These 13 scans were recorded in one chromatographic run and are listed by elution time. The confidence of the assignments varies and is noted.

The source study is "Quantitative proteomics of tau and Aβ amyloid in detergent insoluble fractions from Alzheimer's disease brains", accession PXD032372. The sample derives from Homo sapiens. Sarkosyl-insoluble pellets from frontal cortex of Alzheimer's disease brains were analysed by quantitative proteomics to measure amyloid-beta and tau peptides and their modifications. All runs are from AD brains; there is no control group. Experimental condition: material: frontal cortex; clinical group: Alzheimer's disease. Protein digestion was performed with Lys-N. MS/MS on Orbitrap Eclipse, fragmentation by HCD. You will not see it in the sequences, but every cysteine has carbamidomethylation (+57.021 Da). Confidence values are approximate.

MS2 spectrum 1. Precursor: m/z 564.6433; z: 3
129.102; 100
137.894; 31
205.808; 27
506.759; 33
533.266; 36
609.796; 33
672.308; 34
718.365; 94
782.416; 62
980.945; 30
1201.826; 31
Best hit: KKASFLRAQERAAES
How sure: tentative
Runners-up: none
Peak labels:
533.266 y5
718.365 y13++
782.416 y14++
129.102 b2++

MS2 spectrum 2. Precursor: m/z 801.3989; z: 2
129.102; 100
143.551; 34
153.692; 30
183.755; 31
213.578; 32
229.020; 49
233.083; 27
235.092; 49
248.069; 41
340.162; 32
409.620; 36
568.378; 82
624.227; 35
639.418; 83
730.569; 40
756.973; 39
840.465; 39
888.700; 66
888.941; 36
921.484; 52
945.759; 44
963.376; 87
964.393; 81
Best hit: KQVLVAPGNAGTACSE
How sure: fairly confident
Runners-up: none
Formula: C66H112N20O24S; Precursor mass error: -2.9 ppm; Intensity explained: 32%
Peak labels:
235.092 y2
624.227 y6
963.376 y10
568.378 b5
639.418 b6
340.162 int APGN

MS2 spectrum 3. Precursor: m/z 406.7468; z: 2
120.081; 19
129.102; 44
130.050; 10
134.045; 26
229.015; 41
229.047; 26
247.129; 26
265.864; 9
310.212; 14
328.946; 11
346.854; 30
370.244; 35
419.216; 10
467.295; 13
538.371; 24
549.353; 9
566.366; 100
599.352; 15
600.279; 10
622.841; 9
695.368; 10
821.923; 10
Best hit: KQLPVLD
How sure: fairly confident
Runners-up: KPGAIVID - doubtful
More than one peptide fits the precursor and some of the fragments.
Formula: C37H65N9O11; Precursor mass error: -1.6 ppm; Intensity explained: 47%
Peak labels (first sequence):
134.045 y1
247.129 y2
370.244 b3
467.295 b4
566.366 b5
538.371 a5
310.212 int LPV

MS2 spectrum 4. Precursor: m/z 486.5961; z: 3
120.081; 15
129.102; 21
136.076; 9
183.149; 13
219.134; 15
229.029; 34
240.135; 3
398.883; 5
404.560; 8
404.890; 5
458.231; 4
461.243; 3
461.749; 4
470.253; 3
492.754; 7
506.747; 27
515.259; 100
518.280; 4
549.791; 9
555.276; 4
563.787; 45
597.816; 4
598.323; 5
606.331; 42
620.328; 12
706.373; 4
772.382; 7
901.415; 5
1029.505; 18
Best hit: KELERVCNPIIS
How sure: fairly confident
Runners-up: none
Formula: C62H108N18O20S; Precursor mass error: -3.0 ppm; Intensity explained: 51%
Peak labels:
219.134 y2
1029.505 b8
515.259 b8++
563.787 b9++
620.328 b10++
240.135 b2-H2O
506.747 b8-NH3++
555.276 b9-NH3++

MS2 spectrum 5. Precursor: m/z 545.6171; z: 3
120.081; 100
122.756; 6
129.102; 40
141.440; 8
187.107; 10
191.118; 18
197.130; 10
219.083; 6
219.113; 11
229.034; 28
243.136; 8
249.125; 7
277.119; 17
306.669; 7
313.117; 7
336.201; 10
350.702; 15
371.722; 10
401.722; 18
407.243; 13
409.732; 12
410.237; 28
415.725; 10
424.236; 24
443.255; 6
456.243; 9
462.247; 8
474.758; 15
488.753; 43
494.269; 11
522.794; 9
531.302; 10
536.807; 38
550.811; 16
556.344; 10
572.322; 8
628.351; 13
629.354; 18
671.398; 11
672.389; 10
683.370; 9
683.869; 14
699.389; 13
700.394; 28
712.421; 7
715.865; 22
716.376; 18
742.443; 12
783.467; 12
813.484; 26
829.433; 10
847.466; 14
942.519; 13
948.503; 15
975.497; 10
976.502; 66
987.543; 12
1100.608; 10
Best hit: KKADIGVAM[Oxidation]GIAGSDVS
How sure: fairly confident
Runners-up: none
Formula: C68H119N19O25S; Precursor mass error: -3.1 ppm; Intensity explained: 15%
Peak labels:
129.102 b2++
443.255 b4
556.344 b5
783.467 b8
987.543 b10
494.269 b10++
1100.608 b11
550.811 b11++
715.865 b15++
187.107 y2-H2O

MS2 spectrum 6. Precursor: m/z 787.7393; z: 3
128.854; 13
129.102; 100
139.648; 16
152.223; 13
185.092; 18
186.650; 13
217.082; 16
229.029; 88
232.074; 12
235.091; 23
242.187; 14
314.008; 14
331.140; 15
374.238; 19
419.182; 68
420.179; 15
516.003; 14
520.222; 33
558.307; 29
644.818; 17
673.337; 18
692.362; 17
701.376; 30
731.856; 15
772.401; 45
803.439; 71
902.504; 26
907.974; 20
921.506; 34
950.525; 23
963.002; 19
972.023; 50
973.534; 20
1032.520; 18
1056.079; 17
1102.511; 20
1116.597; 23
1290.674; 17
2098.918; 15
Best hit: KLLGSGYGGLTGGSSRGPPVTPSSE
How sure: tentative
Runners-up: none
Peak labels:
235.091 y2
419.182 y4
520.222 y5
242.187 b2
921.506 b20++
972.023 b21++
217.082 y2-H2O
963.002 b21-H2O++

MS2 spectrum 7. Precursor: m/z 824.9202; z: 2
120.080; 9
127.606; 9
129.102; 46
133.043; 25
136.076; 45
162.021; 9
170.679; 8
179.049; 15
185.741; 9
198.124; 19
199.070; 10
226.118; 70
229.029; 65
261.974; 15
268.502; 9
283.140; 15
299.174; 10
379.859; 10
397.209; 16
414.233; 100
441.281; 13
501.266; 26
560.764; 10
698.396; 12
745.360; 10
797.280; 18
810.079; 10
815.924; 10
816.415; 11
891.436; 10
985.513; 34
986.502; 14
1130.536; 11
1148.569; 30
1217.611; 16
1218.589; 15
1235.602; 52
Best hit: KLAGAWASEAYSPQGL
How sure: fairly confident
Runners-up: none
Formula: C75H113N19O23; Precursor mass error: +0.1 ppm; Intensity explained: 53%
Peak labels:
414.233 y4
501.266 y5
441.281 b5
698.396 b7
985.513 b10
1148.569 b11
1235.602 b12
397.209 y4-NH3
198.124 int PQ-CO
226.118 int PQ
283.140 int PQG
136.076 Y immonium

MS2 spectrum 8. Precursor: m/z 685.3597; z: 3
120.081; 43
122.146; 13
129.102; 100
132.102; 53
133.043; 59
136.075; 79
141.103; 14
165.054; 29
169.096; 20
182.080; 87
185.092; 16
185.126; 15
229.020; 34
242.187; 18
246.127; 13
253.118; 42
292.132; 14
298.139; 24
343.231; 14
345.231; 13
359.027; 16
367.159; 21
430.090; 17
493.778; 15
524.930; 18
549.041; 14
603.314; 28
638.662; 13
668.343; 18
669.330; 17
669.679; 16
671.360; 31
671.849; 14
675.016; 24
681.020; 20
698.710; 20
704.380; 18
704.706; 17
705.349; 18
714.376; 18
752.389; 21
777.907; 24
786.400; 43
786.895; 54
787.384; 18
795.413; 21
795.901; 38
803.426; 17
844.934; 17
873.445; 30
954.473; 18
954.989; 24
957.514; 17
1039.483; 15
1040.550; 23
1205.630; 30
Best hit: KLKDPANFQYPAESVLAY
How sure: fairly confident
Runners-up: none
Formula: C96H144N22O28; Precursor mass error: +2.5 ppm; Intensity explained: 37%
Peak labels:
182.080 y1
253.118 y2
752.389 y7
242.187 b2
1205.630 b10
603.314 b10++
795.413 b14++
844.934 b15++
954.473 y17-H2O++
954.989 y17-NH3++
786.400 b14-H2O++
786.895 b14-NH3++
298.139 int PAE
120.081 F immonium
136.075 Y immonium

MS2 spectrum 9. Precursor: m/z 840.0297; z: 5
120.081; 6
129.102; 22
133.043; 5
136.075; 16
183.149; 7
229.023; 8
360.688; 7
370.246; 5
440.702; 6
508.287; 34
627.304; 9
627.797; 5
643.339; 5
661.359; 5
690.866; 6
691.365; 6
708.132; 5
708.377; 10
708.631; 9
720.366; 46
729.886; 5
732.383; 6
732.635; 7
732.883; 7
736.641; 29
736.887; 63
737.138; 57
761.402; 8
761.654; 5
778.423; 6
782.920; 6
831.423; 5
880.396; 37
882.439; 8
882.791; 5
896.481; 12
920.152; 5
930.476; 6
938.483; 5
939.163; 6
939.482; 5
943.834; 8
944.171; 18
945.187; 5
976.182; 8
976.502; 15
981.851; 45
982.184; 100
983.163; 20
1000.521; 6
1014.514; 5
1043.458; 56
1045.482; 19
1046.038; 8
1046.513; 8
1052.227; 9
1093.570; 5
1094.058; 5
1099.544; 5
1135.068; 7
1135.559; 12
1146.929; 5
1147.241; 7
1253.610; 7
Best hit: KAVAFQNPQTHVIENLHAAAYRNALANPLYCPDYRIG
How sure: fairly confident
Runners-up: none
Formula: C188H287N55O53S; Precursor mass error: -1.3 ppm; Intensity explained: 48%
Peak labels:
508.287 y4
720.366 y6
360.688 y6++
880.396 y7
440.702 y7++
1043.458 y8
1253.610 y10
627.304 y10++
1099.544 y19++
1135.068 y20++
370.246 b4
661.359 b12++
643.339 b17+++
920.152 b25+++
943.834 b26+++
981.851 b27+++
120.081 F immonium
133.043 C(cam) immonium
136.075 Y immonium
944.171 b26+++ iso1
982.184 b27+++ iso1

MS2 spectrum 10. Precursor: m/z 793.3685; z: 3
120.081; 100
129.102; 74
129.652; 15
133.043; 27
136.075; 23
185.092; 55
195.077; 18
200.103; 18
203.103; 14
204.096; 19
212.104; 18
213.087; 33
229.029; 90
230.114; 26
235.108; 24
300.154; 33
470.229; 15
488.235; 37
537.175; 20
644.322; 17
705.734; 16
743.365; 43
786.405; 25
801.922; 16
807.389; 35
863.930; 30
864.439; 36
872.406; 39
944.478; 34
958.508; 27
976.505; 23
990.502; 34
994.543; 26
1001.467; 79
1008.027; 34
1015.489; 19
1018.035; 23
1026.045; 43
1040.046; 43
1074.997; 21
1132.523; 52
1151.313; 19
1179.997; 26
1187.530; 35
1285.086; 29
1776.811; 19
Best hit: KEETPGTEWEKVAQLCDFNP
How sure: fairly confident
Runners-up: none
Formula: C104H156N26O36S; Precursor mass error: -2.5 ppm; Intensity explained: 44%
Peak labels:
230.114 y2
488.235 b4
743.365 b7
872.406 b8
1187.530 b10
807.389 b14++
863.930 b15++
1001.467 b17++
1074.997 b18++
212.104 y2-H2O
213.087 y2-NH3
1776.811 y15-NH3
185.092 b3-H2O++
470.229 b4-H2O
537.175 int CDFN
120.081 F immonium
133.043 C(cam) immonium
864.439 b15++ iso1

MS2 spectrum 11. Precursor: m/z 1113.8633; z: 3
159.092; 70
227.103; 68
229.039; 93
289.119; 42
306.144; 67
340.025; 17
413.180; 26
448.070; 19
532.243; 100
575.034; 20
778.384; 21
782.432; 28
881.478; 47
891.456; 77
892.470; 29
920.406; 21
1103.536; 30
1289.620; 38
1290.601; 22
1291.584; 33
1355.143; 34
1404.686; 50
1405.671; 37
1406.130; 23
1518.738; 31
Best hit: KATGYQELPDWPEEAPDPSVRNVEVPEWT
How sure: fairly confident
Runners-up: none
Formula: C150H219N37O50; Precursor mass error: -1.5 ppm; Intensity explained: 58%
Peak labels:
306.144 y2
532.243 y4
778.384 b7
891.456 b8
1103.536 b10
1289.620 b11
1290.601 b23++
1355.143 b24++
1404.686 b25++
227.103 int PE
413.180 int WPE
159.092 W immonium

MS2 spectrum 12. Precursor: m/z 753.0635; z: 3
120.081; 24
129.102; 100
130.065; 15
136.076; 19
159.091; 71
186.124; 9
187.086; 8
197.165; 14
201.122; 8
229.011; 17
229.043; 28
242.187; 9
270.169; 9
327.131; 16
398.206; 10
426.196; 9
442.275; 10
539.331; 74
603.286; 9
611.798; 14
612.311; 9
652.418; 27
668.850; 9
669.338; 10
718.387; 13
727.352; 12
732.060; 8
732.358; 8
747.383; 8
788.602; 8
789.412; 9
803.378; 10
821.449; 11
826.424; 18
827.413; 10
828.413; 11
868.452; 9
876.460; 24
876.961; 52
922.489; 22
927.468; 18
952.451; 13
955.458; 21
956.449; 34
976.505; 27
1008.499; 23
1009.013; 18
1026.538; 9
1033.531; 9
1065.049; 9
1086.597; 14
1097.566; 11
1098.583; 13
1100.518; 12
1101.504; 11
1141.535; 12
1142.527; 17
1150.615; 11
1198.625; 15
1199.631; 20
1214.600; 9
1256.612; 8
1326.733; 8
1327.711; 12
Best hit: KILSSDDYGKDLTSVM[Oxidation]RLLS
How sure: fairly confident
Runners-up: none
Formula: C97H165N25O34S; Precursor mass error: +0.7 ppm; Intensity explained: 15%
Peak labels:
821.449 y7
922.489 y8
1150.615 y10
1008.499 y18++
1065.049 y19++
242.187 b2
611.798 b11++
201.122 y2-H2O
976.505 y18-CH4SO++
603.286 b11-NH3++
747.383 precursor-NH3+++
136.076 Y immonium

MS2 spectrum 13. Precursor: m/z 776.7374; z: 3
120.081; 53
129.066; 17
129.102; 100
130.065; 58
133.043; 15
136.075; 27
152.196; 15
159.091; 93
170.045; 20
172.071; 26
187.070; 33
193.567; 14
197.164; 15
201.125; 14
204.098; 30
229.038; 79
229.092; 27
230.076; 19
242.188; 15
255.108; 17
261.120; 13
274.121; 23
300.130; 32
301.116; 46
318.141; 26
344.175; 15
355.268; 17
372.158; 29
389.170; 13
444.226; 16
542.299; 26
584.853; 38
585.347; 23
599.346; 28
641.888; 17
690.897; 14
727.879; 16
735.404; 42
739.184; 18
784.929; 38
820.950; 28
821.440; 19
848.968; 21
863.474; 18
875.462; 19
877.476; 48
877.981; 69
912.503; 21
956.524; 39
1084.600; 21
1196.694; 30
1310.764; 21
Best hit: KLLGEEKVDAILCVAGGWAGGNA
How sure: confident
Runners-up: none
Formula: C102H166N28O32S; Precursor mass error: -1.7 ppm; Intensity explained: 44%
Peak labels:
204.098 y2
261.120 y3
318.141 y4
389.170 y5
242.188 b2
355.268 b3
542.299 b10++
1196.694 b11
735.404 b13++
784.929 b14++
848.968 b16++
877.476 b17++
187.070 y2-NH3
300.130 y4-H2O
301.116 y4-NH3
372.158 y5-NH3
229.092 int GGN
444.226 int LCVA
133.043 C(cam) immonium
159.091 W immonium
877.981 b17++ iso1